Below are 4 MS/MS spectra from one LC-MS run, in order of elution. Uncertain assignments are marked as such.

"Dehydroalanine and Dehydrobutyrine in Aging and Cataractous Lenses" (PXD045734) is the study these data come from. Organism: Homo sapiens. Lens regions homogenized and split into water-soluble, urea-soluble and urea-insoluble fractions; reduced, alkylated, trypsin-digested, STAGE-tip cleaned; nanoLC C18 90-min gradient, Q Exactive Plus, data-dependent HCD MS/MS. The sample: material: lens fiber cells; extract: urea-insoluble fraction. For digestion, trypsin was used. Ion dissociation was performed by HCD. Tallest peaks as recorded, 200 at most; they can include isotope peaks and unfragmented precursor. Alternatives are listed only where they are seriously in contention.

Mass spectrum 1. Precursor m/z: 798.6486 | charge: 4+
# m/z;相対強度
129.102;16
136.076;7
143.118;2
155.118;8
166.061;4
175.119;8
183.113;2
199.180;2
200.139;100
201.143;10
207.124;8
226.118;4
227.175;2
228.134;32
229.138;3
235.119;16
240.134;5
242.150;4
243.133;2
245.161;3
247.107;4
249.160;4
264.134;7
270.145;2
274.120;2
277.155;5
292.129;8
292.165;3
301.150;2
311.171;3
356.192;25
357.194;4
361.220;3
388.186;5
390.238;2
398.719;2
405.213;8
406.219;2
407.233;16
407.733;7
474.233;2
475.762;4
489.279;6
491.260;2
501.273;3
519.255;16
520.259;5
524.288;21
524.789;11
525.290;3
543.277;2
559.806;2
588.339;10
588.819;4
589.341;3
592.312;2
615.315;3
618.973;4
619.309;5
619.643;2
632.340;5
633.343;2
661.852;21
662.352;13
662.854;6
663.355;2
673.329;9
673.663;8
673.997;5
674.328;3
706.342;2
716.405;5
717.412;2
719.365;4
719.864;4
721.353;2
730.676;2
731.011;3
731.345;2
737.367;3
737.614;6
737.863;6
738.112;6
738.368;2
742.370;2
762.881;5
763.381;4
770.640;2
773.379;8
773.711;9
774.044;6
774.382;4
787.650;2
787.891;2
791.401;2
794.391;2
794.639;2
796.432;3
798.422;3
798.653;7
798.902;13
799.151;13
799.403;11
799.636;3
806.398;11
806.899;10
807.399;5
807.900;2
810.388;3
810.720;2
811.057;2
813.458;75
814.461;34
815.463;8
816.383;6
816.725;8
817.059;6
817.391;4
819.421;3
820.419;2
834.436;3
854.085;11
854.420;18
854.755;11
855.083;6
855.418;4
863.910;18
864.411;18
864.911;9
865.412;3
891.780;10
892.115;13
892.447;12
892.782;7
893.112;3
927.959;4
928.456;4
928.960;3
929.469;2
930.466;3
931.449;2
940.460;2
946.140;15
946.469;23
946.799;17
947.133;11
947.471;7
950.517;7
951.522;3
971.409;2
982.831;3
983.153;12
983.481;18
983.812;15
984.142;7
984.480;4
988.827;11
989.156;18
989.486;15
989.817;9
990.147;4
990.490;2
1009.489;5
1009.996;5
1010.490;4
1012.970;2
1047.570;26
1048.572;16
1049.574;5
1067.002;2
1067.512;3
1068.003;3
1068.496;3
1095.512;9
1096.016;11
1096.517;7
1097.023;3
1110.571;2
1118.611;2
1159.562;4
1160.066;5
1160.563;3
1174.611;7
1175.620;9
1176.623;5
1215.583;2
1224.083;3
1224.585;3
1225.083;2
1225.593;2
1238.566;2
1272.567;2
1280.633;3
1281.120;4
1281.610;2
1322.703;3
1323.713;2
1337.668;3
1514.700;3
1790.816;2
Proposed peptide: (+57.02)-GLQYLLEKGDYKDSSDFGAPHPQVQSVR (likely, 70%)
Neutral mass: 3190.565 Da
Fragment ions:
imm Y: 136.076
y1+: 175.119
int LL-CO: 199.180
a2+: 200.139
a2+ M+1: 201.143
int PH-CO: 207.124
int PQ: 226.118
int LL: 227.175
b2+: 228.134
b2+ M+1: 229.138
int PH: 235.119
int LQ: 242.150
int LE: 243.133
int YL-CO: 249.160
int QY-CO: 264.134
int YL: 277.155
int QY: 292.129
int YK: 292.165
int KGD: 301.150
b3+: 356.192
b3+ M+1: 357.194
y3+: 361.220
int YLL: 390.238
y7-NH3++: 398.719
int LQY: 405.213
int LQY M+1: 406.219
y7++: 407.233
y7++ M+1: 407.733
y8++: 475.762
y4+: 489.279
a4+: 491.260
b4+: 519.255
b4+ M+1: 520.259
y9++: 524.288
y9++ M+1: 524.789
y9++ M+2: 525.290
y10++: 559.806
b5-NH3+: 615.315
y17+++: 618.973
y17+++ M+1: 619.309
y17+++ M+2: 619.643
b5+: 632.340
b5+ M+1: 633.343
y12++: 661.852
y12++ M+1: 662.352
y12++ M+2: 662.854
y12++ M+3: 663.355
y18+++: 673.329
y18+++ M+1: 673.663
y18+++ M+2: 673.997
y18+++ M+3: 674.328
y6+: 716.405
y6+ M+1: 717.412
y13++: 719.365
y13++ M+1: 719.864
y20+++: 730.676
y20+++ M+1: 731.011
y20+++ M+2: 731.345
y14++: 762.881
y14++ M+1: 763.381
y21+++: 773.379
y21+++ M+1: 773.711
y21+++ M+2: 774.044
y21+++ M+3: 774.382
p-NH3++++: 794.391
p-NH3++++ M+1: 794.639
y7-NH3+: 796.432
p++++: 798.653
p++++ M+1: 798.902
p++++ M+2: 799.151
p++++ M+3: 799.403
y15++: 806.398
y15++ M+1: 806.899
y15++ M+2: 807.399
y15++ M+3: 807.900
y7+: 813.458
y7+ M+1: 814.461
y7+ M+2: 815.463
y23+++: 854.085
y23+++ M+1: 854.420
y23+++ M+2: 854.755
y23+++ M+3: 855.083
y16++: 863.910
y16++ M+1: 864.411
y16++ M+2: 864.911
y16++ M+3: 865.412
y24+++: 891.780
y24+++ M+1: 892.115
y24+++ M+2: 892.447
y24+++ M+3: 892.782
y17++: 927.959
y17++ M+1: 928.456
y17++ M+2: 928.960
y17++ M+3: 929.469
y25+++: 946.140
y25+++ M+1: 946.469
y25+++ M+2: 946.799
y25+++ M+3: 947.133
y8+: 950.517
y8+ M+1: 951.522
y26+++: 988.827
y26+++ M+1: 989.156
y26+++ M+2: 989.486
y26+++ M+3: 989.817
y18++: 1009.489
y18++ M+1: 1009.996
y18++ M+2: 1010.490
y9+: 1047.570
y9+ M+1: 1048.572
y9+ M+2: 1049.574
y19++: 1067.002
y19++ M+1: 1067.512
y20++: 1095.512
y20++ M+1: 1096.016
y20++ M+2: 1096.517
y20++ M+3: 1097.023
y10+: 1118.611
y21++: 1159.562
y21++ M+1: 1160.066
y21++ M+2: 1160.563
b10+: 1174.611
y11+: 1175.620
y11+ M+1: 1176.623
y22++: 1224.083
y22++ M+1: 1224.585
y22++ M+2: 1225.083
y22++ M+3: 1225.593
y23++: 1280.633
y12+: 1322.703
y12+ M+1: 1323.713
b11+: 1337.668

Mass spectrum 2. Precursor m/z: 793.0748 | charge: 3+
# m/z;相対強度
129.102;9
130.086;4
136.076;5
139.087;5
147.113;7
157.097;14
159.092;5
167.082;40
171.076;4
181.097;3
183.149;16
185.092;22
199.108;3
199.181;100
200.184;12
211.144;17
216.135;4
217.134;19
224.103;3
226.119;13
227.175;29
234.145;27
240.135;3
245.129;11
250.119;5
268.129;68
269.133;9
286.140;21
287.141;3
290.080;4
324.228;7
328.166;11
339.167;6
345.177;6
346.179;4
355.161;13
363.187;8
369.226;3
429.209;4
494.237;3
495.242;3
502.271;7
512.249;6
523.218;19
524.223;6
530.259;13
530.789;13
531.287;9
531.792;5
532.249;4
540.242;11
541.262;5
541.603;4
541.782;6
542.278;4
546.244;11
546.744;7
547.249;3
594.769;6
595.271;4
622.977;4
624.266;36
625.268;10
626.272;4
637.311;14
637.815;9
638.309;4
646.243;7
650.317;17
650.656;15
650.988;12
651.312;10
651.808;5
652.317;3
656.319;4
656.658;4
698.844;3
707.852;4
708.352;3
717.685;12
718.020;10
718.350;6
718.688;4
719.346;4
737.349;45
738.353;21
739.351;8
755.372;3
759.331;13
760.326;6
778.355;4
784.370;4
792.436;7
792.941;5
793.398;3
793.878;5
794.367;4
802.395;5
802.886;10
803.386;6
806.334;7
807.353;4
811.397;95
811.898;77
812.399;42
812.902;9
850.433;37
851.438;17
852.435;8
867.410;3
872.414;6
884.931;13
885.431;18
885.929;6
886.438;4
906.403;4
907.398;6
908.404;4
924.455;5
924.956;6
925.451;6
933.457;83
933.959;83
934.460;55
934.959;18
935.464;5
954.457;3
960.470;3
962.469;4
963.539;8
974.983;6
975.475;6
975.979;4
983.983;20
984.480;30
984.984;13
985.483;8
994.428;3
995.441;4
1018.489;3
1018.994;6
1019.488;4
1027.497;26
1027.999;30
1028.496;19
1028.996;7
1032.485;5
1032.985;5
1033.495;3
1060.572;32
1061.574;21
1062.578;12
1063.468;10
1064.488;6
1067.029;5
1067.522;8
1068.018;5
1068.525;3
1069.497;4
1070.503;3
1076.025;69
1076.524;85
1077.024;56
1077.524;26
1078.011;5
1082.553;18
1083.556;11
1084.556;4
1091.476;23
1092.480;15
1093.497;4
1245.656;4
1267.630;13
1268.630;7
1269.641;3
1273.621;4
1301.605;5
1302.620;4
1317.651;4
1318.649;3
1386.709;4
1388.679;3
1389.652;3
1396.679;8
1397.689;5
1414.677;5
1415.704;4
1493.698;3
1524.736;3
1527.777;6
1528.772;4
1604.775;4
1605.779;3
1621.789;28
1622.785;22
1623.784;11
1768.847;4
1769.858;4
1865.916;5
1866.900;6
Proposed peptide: IIPSTPFPQEGQPLILTC(+57.02)ESK plus a sodium ion in place of a proton (+21.982 Da), site not determined (very likely, 90%)
Neutral mass: 2376.203 Da
Fragment ions:
y1-H2O+: 129.102
y1-NH3+: 130.086
y1+: 147.113
int PS-CO: 157.097
int PS-H2O: 167.082
int TP-H2O: 181.097
int IP-CO: 183.149
int PS: 185.092
int TP: 199.108
a2+: 199.181
a2+ M+1: 200.184
int IP: 211.144
y2-H2O+: 216.135
int PF-CO: 217.134
int PQ: 226.119
b2+: 227.175
y2+: 234.145
int PF: 245.129
int PST-H2O: 268.129
int PST-H2O M+1: 269.133
int PST: 286.140
int PST M+1: 287.141
int C(+57.02)E: 290.080
b3+: 324.228
int TPF-H2O: 328.166
y3-H2O+: 345.177
int TPF: 346.179
y3+: 363.187
y4+: 523.218
y4+ M+1: 524.223
int PSTPF: 530.259
y9++: 530.789
y9++ M+1: 531.287
y9++ M+2: 531.792
y5+: 624.266
y5+ M+1: 625.268
y5+ M+2: 626.272
y12++: 698.844
y19+++: 717.685
y19+++ M+1: 718.020
y19+++ M+2: 718.350
y19+++ M+3: 718.688
y6+: 737.349
y6+ M+1: 738.353
y6+ M+2: 739.351
y14-H2O++: 802.395
y14-NH3++: 802.886
y14-NH3++ M+1: 803.386
y14++: 811.397
y14++ M+1: 811.898
y14++ M+2: 812.399
y14++ M+3: 812.902
y7+: 850.433
y7+ M+1: 851.438
y7+ M+2: 852.435
y15++: 884.931
y15++ M+1: 885.431
y15++ M+2: 885.929
y15++ M+3: 886.438
y16-H2O++: 924.455
y16-H2O++ M+1: 924.956
y16-H2O++ M+2: 925.451
y16++: 933.457
y16++ M+1: 933.959
y16++ M+2: 934.460
y16++ M+3: 934.959
b9-H2O+: 963.539
y17-H2O++: 974.983
y17++: 983.983
y17++ M+1: 984.480
y17++ M+2: 984.984
y17++ M+3: 985.483
y18-H2O++: 1018.489
y18-H2O++ M+1: 1018.994
y18-H2O++ M+2: 1019.488
y18++: 1027.497
y18++ M+1: 1027.999
y18++ M+2: 1028.496
y18++ M+3: 1028.996
y9+: 1060.572
y9+ M+1: 1061.574
y9+ M+2: 1062.578
y19++: 1076.025
y19++ M+1: 1076.524
y19++ M+2: 1077.024
y19++ M+3: 1077.524
y11+: 1245.656
b12+: 1317.651
b12+ M+1: 1318.649
y12+: 1396.679
y12+ M+1: 1397.689
y13+: 1524.736
b14+: 1527.777
b14+ M+1: 1528.772
y14-NH3+: 1604.775
y14-NH3+ M+1: 1605.779
y14+: 1621.789
y14+ M+1: 1622.785
y14+ M+2: 1623.784
y15+: 1768.847
y15+ M+1: 1769.858
y16+: 1865.916

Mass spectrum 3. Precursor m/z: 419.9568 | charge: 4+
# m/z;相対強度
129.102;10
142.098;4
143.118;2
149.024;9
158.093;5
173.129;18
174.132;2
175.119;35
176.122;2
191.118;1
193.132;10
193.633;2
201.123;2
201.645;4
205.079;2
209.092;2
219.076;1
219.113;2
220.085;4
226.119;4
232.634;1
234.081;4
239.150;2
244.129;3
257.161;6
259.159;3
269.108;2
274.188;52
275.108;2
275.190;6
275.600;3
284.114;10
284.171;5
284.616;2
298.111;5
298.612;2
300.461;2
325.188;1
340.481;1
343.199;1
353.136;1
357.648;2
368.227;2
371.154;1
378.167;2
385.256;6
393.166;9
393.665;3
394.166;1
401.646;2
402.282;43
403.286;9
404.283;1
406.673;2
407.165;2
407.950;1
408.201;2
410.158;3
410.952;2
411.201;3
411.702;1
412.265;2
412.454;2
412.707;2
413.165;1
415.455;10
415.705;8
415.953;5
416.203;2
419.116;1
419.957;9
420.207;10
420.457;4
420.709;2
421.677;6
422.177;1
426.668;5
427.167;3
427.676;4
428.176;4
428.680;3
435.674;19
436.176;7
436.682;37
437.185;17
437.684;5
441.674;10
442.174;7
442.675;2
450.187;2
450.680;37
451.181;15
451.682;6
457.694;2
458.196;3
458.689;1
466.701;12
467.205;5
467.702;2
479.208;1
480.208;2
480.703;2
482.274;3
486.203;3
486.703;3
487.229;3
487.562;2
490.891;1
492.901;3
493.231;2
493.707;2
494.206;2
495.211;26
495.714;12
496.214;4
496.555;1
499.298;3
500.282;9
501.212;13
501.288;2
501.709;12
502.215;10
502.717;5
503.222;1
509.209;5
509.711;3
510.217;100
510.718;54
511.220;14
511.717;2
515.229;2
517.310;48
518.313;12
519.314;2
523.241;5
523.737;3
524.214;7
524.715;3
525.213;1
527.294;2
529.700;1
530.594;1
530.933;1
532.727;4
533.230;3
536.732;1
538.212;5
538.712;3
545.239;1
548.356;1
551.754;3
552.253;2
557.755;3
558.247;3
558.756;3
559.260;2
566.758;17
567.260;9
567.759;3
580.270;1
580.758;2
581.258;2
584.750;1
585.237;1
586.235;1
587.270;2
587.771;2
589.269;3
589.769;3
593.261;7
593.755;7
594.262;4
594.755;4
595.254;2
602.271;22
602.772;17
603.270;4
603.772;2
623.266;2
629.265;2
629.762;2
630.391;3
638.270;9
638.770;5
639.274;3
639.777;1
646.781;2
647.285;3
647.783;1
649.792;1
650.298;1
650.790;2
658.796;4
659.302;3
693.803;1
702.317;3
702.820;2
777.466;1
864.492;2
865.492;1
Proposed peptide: no peptide assigned
Neutral mass: 1675.798 Da

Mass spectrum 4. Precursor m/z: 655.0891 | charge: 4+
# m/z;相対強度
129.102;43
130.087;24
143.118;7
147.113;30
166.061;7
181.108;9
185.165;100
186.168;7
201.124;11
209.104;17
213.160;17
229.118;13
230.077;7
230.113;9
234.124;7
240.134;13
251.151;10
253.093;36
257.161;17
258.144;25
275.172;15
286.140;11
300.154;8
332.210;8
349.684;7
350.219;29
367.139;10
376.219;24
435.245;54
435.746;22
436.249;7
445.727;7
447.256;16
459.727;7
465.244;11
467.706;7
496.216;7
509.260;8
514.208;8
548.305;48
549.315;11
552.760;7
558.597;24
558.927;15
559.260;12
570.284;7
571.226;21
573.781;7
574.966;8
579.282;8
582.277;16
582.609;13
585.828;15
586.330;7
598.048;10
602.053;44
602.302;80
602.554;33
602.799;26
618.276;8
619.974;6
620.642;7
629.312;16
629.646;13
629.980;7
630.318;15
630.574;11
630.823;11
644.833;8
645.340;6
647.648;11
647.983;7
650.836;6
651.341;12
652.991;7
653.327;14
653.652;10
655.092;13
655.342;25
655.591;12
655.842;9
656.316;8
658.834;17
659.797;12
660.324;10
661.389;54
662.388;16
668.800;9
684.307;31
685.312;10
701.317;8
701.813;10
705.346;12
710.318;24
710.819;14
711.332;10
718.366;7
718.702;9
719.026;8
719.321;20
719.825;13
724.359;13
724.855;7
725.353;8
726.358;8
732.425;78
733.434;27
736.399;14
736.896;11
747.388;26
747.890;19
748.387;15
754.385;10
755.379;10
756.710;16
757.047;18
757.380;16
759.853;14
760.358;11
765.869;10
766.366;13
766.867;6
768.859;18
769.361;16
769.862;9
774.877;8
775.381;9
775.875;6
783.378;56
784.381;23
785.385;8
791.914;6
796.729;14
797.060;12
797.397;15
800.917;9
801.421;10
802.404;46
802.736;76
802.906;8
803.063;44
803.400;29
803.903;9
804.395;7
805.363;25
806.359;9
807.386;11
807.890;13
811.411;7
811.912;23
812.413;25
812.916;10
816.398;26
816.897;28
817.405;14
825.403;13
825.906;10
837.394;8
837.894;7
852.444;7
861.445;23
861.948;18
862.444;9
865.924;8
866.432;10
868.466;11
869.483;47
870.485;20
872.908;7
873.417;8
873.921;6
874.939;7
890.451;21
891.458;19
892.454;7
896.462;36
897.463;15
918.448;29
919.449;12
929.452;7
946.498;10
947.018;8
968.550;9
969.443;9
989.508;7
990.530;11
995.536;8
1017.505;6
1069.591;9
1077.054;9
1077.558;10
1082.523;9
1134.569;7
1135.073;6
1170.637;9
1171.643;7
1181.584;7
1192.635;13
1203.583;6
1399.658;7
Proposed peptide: VIHDNFGIVEGLMTTVHAITATQK + a sodium ion in place of a proton (+21.982 Da) (site open) (very likely, 90%)
Neutral mass: 2616.327 Da
Fragment ions:
y1-H2O+: 129.102
y1-NH3+: 130.087
y1+: 147.113
int HA-CO: 181.108
a2+: 185.165
a2+ M+1: 186.168
int TV: 201.124
int HA: 209.104
b2+: 213.160
int DN: 230.077
int TQ: 230.113
int IH: 251.151
int HD: 253.093
y2-H2O+: 257.161
y2-NH3+: 258.144
y2+: 275.172
b3-H2O+: 332.210
b3+: 350.219
int HDN: 367.139
y3+: 376.219
y8++: 435.245
y8++ M+1: 435.746
y8++ M+2: 436.249
y4+: 447.256
b4+: 465.244
int HDNF: 514.208
y5+: 548.305
b10++: 573.781
b5+: 579.282
y11++: 585.828
y11++ M+1: 586.330
y22++++: 602.053
y22++++ M+1: 602.302
y22++++ M+2: 602.554
y22++++ M+3: 602.799
b17+++: 629.312
b17+++ M+1: 629.646
b17+++ M+2: 629.980
b17+++ M+3: 630.318
p-NH3++++: 650.836
y12++: 651.341
b18+++: 652.991
b18+++ M+1: 653.327
p++++: 655.092
p++++ M+1: 655.342
p++++ M+2: 655.591
p++++ M+3: 655.842
b12++: 658.834
y6+: 661.389
y6+ M+1: 662.388
y20+++: 718.366
y20+++ M+1: 718.702
b13++: 724.359
b13++ M+1: 724.855
b13++ M+2: 725.353
y7+: 732.425
y7+ M+1: 733.434
y14++: 736.399
y14++ M+1: 736.896
a7+: 755.379
y21+++: 756.710
y21+++ M+1: 757.047
y21+++ M+2: 757.380
b14-H2O++: 765.869
b14-H2O++ M+1: 766.366
b14-H2O++ M+2: 766.867
b14++: 774.877
b14++ M+1: 775.381
b7+: 783.378
b7+ M+1: 784.381
b7+ M+2: 785.385
y22+++: 802.404
y22+++ M+1: 802.736
y22+++ M+2: 803.063
y22+++ M+3: 803.400
y15++: 811.912
y15++ M+1: 812.413
y15++ M+2: 812.916
b15-H2O++: 816.398
b15-H2O++ M+1: 816.897
b15-H2O++ M+2: 817.405
b15++: 825.403
b15++ M+1: 825.906
y16++: 861.445
y16++ M+1: 861.948
y16++ M+2: 862.444
b16-H2O++: 865.924
b16-H2O++ M+1: 866.432
a8+: 868.466
y8+: 869.483
y8+ M+1: 870.485
b16++: 874.939
b8+: 896.462
b8+ M+1: 897.463
y18++: 946.498
y9+: 968.550
b9+: 995.536
y10+: 1069.591
y20++: 1077.054
y20++ M+1: 1077.558
y21++: 1134.569
y21++ M+1: 1135.073
y11+: 1170.637
y11+ M+1: 1171.643
b11+: 1203.583